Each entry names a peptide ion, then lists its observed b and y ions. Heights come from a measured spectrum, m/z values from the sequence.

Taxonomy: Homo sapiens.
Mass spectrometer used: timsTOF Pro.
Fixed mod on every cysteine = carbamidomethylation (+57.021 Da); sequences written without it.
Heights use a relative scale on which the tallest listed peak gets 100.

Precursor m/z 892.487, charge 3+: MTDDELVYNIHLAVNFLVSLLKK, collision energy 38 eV
233.095 / 43.9 <b2+>
275.208 / 18.0 <y2+>
348.122 / 30.5 <b3+>
388.292 / 32.6 <y3+>
400.784 / 36.0 <y7++>
463.149 / 34.0 <b4+>
501.376 / 16.3 <y4+>
531.340 / 51.2 <y9++>
580.874 / 25.0 <y10++>
588.408 / 36.0 <y5+>
592.192 / 68.9 <b5+>
616.392 / 23.3 <y11++>
666.300 / 41.3 <b11++>
672.934 / 37.2 <y12++>
687.476 / 46.5 <y6+>
705.276 / 100.0 <b6+>
722.842 / 27.9 <b12++>
741.464 / 31.1 <y13++>
758.361 / 32.3 <b13++>
798.006 / 19.2 <y14++>
800.560 / 49.7 <y7+>
804.344 / 38.4 <b7+>
855.027 / 53.5 <y15++>
864.917 / 23.8 <b15++>
936.559 / 24.7 <y16++>
938.451 / 26.7 <b16++>
947.629 / 18.9 <y8+>
967.408 / 24.1 <b8+>
986.093 / 72.9 <y17++>
994.993 / 31.1 <b17++>
1042.635 / 29.7 <y18++>
1044.527 / 22.7 <b18++>
1061.672 / 19.2 <y9+>
1081.451 / 10.5 <b9+>
1107.156 / 25.3 <y19++>
1144.585 / 23.5 <b20++>
1160.740 / 22.1 <y10+>
1164.670 / 18.3 <y20++>
1222.183 / 25.3 <y21++>
1231.777 / 41.6 <y11+>
1272.707 / 30.5 <y22++>
1344.861 / 24.7 <y12+>

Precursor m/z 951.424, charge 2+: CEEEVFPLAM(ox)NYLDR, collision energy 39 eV
290.081 / 75.6 <b2+>
403.230 / 74.0 <y3+>
548.166 / 39.0 <b4+>
566.293 / 42.3 <y4+>
647.234 / 100.0 <b5+>
794.303 / 63.4 <b6+>
827.372 / 45.5 <y6+>
1004.439 / 25.2 <b8+>
1108.546 / 43.9 <y9+>
1255.614 / 42.3 <y10+>
1354.682 / 64.2 <y11+>

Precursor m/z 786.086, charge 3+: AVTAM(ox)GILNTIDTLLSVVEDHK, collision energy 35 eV
272.160 / 21.7 <b3+>
284.172 / 17.8 <y2+>
343.198 / 37.8 <b4+>
399.199 / 23.2 <y3+>
407.209 / 21.4 <y7++>
463.751 / 56.9 <y8++>
490.233 / 62.2 <b5+>
520.293 / 34.5 <y9++>
528.241 / 16.2 <y4+>
547.254 / 23.2 <b6+>
570.817 / 14.0 <y10++>
627.310 / 13.0 <y5+>
628.330 / 24.6 <y11++>
660.339 / 42.0 <b7+>
684.872 / 16.7 <y12++>
726.378 / 77.2 <y6+>
735.396 / 20.5 <y13++>
773.423 / 32.0 <b8+>
792.417 / 25.1 <y14++>
813.410 / 73.7 <y7+>
848.959 / 18.3 <y15++>
887.466 / 10.8 <b9+>
905.501 / 16.2 <y16++>
926.494 / 100.0 <y8+>
934.012 / 43.8 <y17++>
988.513 / 13.8 <b10+>
1007.530 / 60.7 <y18++>
1039.578 / 12.1 <y9+>
1043.048 / 47.2 <y19++>
1093.572 / 48.0 <y20++>
1101.597 / 19.3 <b11+>
1105.572 / 10.8 <b21++>
1140.626 / 9.1 <y10+>
1216.624 / 5.1 <b12+>
1255.653 / 9.2 <y11+>
1317.672 / 9.9 <b13+>
1368.737 / 17.8 <y12+>
1469.785 / 6.7 <y13+>
1583.828 / 8.4 <y14+>

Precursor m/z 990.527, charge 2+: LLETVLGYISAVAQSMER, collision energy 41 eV
356.218 / 80.0 <b3+>
435.202 / 100.0 <y3+>
522.234 / 54.3 <y4+>
650.293 / 24.8 <y5+>
669.418 / 72.4 <b6+>
721.330 / 75.2 <y6+>
726.440 / 86.7 <b7+>
889.503 / 62.8 <b8+>
891.435 / 48.6 <y8+>
978.467 / 58.1 <y9+>
1002.587 / 8.6 <b9+>
1089.619 / 24.8 <b10+>
1091.551 / 28.6 <y10+>
1311.636 / 74.3 <y12+>

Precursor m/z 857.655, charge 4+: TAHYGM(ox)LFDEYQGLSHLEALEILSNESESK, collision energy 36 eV
363.187 / 33.7 <y3+>
390.672 / 6.5 <y7++>
450.219 / 100.0 <y4+>
473.214 / 27.7 <b4+>
503.756 / 72.3 <y9++>
526.729 / 38.0 <b9++>
579.262 / 47.8 <y5+>
591.250 / 59.8 <b10++>
672.782 / 70.7 <b11++>
677.271 / 47.3 <b6+>
693.305 / 73.4 <y6+>
736.811 / 44.0 <b12++>
765.322 / 76.6 <b13++>
780.337 / 34.2 <y7+>
781.401 / 45.7 <y14++>
790.355 / 34.8 <b7+>
893.421 / 41.3 <y8+>
893.447 / 45.7 <y16++>
978.500 / 45.1 <y18++>
1006.505 / 33.7 <y9+>
1052.451 / 27.2 <b9+>
1054.973 / 83.7 <b18++>
1090.491 / 84.8 <b19++>
1135.548 / 45.7 <y10+>
1147.033 / 29.3 <b20++>
1181.493 / 41.8 <b10+>
1211.555 / 46.2 <b21++>
1268.097 / 62.5 <b22++>
1472.615 / 47.3 <b12+>
1561.796 / 13.0 <y14+>

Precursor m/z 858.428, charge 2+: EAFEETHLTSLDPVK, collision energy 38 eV
343.234 / 24.9 <y3+>
348.155 / 62.5 <b3+>
458.261 / 100.0 <y4+>
477.198 / 50.8 <b4+>
571.345 / 42.3 <y5+>
606.241 / 40.7 <b5+>
658.377 / 36.5 <y6+>
707.288 / 23.8 <b6+>
759.425 / 33.3 <y7+>
844.347 / 29.6 <b7+>
872.509 / 62.5 <y8+>
957.431 / 33.3 <b8+>
1009.568 / 43.9 <y9+>
1058.479 / 14.8 <b9+>
1110.615 / 25.4 <y10+>
1239.658 / 18.0 <y11+>
1258.595 / 30.7 <b11+>
1368.701 / 37.0 <y12+>
1373.622 / 13.2 <b12+>

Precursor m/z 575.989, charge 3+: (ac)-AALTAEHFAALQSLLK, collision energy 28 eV
260.197 / 59.1 <y2+>
564.332 / 61.0 <y10++>
588.372 / 31.4 <y5+>
599.304 / 100.0 <b6+>
628.854 / 71.7 <y11++>
664.372 / 83.6 <y12++>
701.456 / 40.9 <y6+>
714.896 / 89.9 <y13++>
771.438 / 49.0 <y14++>
772.493 / 41.5 <y7+>
806.956 / 86.2 <y15++>
843.530 / 34.6 <y8+>
990.598 / 27.1 <y9+>
1025.505 / 49.0 <b10+>

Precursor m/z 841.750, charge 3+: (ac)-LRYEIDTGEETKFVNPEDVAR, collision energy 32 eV
416.714 / 28.4 <b6++>
450.233 / 49.0 <y8++>
523.767 / 42.2 <y9++>
604.309 / 29.7 <b4+>
624.791 / 18.2 <b10++>
739.362 / 41.7 <b12++>
832.420 / 47.0 <b6+>
846.415 / 30.5 <y15++>
899.458 / 9.1 <y8+>
1046.526 / 100.0 <y9+>

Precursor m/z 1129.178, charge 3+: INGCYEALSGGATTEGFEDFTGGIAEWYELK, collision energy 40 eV
445.186 / 10.3 <b4+>
552.303 / 81.2 <y4+>
633.822 / 99.1 <y11++>
737.292 / 64.1 <b6+>
738.382 / 44.4 <y5+>
808.329 / 18.8 <b7+>
829.391 / 70.9 <y14++>
867.425 / 18.8 <y6+>
921.413 / 49.6 <b8+>
938.462 / 17.9 <y7+>
1008.445 / 47.9 <b9+>
1065.467 / 29.1 <b10+>
1108.567 / 35.9 <y9+>
1122.488 / 41.9 <b11+>
1165.589 / 72.7 <y10+>
1233.061 / 94.9 <y23++>
1294.573 / 100.0 <b13+>

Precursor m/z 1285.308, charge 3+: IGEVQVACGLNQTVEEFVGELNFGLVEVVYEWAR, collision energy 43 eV
246.156 / 67.7 <y2+>
432.235 / 100.0 <y3+>
527.282 / 45.4 <b5+>
561.278 / 30.8 <y4+>
626.351 / 65.4 <b6+>
697.388 / 61.6 <b7+>
724.341 / 62.3 <y5+>
823.410 / 54.6 <y6+>
857.419 / 53.9 <b8+>
922.478 / 83.1 <y7+>
940.981 / 46.1 <y16++>
990.515 / 78.4 <y17++>
1027.524 / 49.2 <b10+>
1051.521 / 46.1 <y8+>
1150.589 / 69.2 <y9+>
1269.626 / 63.1 <b12+>
1579.269 / 56.9 <y27++>

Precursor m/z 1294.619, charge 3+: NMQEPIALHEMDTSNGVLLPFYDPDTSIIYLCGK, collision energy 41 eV
364.165 / 37.7 <y3+>
477.249 / 59.4 <y4+>
503.192 / 28.8 <b4+>
640.312 / 13.2 <y5+>
753.396 / 34.0 <y6+>
894.929 / 30.2 <y15++>
934.419 / 32.5 <b17++>
951.471 / 47.2 <y16++>
990.961 / 42.0 <b18++>
1047.503 / 34.0 <b19++>
1057.548 / 73.1 <y18++>
1251.096 / 35.8 <b22++>
1294.592 / 100.0 <b11+>
1294.633 / 59.9 <y23++>
1308.609 / 38.7 <b23++>